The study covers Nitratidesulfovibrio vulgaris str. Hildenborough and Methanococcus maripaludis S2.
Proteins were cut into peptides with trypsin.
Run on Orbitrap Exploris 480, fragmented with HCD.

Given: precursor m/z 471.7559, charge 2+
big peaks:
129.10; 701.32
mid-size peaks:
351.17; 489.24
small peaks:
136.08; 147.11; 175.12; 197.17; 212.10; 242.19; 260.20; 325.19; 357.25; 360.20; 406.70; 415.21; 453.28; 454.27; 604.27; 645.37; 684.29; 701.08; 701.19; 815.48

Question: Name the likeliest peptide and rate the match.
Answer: IKPDENAR
Chance of being right: 99%

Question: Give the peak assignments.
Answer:
175.12 y1
242.19 b2
351.17 y6^2+
360.20 y3
406.70 y7-NH3^2+
415.21 y7^2+
454.27 b4
489.24 y4
604.27 y5
684.29 y6-NH3
701.32 y6